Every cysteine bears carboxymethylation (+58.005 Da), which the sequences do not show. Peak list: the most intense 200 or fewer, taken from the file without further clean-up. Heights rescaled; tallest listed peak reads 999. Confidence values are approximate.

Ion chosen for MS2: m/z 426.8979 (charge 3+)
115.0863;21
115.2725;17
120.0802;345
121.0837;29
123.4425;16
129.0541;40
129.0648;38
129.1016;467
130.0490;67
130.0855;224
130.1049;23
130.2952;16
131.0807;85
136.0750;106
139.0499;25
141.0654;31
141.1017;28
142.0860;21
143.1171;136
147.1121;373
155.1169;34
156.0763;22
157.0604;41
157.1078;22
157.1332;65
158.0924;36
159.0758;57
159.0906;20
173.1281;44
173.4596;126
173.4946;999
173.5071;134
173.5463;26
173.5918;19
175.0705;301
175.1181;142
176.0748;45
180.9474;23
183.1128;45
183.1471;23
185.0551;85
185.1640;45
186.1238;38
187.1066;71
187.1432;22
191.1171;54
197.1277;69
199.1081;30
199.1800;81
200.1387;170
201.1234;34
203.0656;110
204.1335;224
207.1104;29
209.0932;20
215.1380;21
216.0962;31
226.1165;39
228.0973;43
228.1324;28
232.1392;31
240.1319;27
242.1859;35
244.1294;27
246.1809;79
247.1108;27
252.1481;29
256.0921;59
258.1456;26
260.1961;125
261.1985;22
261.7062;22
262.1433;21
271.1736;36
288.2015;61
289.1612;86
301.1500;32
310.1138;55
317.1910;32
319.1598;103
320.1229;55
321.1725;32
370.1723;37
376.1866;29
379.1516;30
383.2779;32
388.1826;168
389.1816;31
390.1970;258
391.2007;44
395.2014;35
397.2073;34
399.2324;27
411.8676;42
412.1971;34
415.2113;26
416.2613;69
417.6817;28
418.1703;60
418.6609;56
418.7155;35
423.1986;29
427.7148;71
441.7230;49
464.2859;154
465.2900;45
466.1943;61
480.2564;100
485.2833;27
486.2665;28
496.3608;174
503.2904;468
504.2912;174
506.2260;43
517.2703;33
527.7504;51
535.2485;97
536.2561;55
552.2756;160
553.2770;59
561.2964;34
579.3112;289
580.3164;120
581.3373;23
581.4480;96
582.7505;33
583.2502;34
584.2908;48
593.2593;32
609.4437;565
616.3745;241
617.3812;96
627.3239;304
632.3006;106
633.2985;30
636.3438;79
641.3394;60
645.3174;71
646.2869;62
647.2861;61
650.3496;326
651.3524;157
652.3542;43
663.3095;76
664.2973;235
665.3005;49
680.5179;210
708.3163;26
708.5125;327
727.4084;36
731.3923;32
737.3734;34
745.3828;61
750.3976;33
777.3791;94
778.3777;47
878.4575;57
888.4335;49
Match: KGSDFQLSQLR
Confidence in the match: high, 99%
Calculated mass: 1277.6728 Da
Error: -0.7 ppm
Explained intensity: 17%
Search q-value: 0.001
Residues whose order the peaks leave open: K1-G2, S3-D4
Interpreted peaks: imm F (120.0802), imm F iso1 (121.0837), y1-18 (157.1078), y1-17 (158.0924), y1 (175.1181), b2 (186.1238), y4^2 (252.1481), y2-17 (271.1736), y2 (288.2015), b4-18 (370.1723), b4 (388.1826), y3-17 (399.2324), y3 (416.2613), y4-18 (485.2833), y4-17 (486.2665), y4 (503.2904), y4 iso1 (504.2912), b5 (535.2485), b5 iso1 (536.2561), y5 (616.3745), y5 iso1 (617.3812), b6-17 (646.2869), b6 (663.3095), y6-17 (727.4084)

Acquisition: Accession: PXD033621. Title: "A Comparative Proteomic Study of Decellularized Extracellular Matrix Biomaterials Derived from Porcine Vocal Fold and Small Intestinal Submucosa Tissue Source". Origin (species): Sus scrofa. Sample conditions: material: vocal fold; treatment: native (not decellularized). Proteins were proteolysed with trypsin. Note that the instrument was Orbitrap Fusion.